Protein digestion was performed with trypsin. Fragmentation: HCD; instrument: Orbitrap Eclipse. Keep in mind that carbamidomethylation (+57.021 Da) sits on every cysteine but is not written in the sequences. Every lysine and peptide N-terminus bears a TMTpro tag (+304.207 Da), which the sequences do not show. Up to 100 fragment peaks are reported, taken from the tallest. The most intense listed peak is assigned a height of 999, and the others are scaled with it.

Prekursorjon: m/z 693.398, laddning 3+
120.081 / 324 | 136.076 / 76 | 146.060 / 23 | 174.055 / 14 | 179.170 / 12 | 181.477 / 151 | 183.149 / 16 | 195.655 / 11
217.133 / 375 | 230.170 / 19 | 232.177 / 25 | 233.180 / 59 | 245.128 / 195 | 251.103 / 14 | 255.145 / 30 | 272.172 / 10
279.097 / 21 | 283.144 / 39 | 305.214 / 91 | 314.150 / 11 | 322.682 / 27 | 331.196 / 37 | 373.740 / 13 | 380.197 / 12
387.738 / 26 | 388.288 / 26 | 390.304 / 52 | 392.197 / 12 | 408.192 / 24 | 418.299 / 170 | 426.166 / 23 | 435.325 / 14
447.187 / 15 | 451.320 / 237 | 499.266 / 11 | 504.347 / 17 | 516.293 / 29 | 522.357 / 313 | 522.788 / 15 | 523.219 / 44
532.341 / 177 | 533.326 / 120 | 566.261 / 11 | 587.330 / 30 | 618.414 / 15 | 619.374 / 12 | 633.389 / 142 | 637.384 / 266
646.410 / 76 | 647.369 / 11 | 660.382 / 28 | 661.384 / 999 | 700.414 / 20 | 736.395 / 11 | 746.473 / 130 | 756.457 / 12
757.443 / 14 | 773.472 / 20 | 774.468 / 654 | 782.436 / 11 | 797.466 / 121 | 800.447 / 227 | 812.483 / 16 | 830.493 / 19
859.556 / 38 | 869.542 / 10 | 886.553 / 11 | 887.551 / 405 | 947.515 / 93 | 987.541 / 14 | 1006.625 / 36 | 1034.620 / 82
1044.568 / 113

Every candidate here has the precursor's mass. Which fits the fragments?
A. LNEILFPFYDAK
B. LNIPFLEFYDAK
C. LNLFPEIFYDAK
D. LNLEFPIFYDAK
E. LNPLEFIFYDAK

Choose A, LNEILFPFYDAK. b and y ions with a match: 13 for A, 7 for B, 7 for C, 8 for D and 7 for E.

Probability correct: 0.99
Interpreted peaks:
  120.081 F immonium
  136.076 Y immonium
  217.133 int FP-CO
  245.128 int FP
  251.103 int YD-CO
  279.097 int YD
  305.214 whole tag
  390.304 a1
  392.197 int FPF
  408.192 int PFY
  418.299 b1
  426.166 int FYD
  451.320 y1
  504.347 a2
  522.357 y2
  522.788 y6++
  523.219 int PFYD
  532.341 b2
  619.374 y3-H2O
  633.389 a3
  637.384 y3
  661.384 b3
  746.473 a4
  756.457 b4-H2O
  757.443 b4-NH3
  774.468 b4
  782.436 y4-H2O
  800.447 y4
  859.556 a5
  869.542 b5-H2O
  887.551 b5
  947.515 y5
  1006.625 a6
  1034.620 b6
  1044.568 y6
Looks chimeric with: IDIPSFDWPIAPFPR, charge 3, m/z 692.38; its peaks: y2 272.172, y4 516.293, b2 533.326, y5 587.330, b3 646.410, y6 700.414, y7 797.466, b5 830.493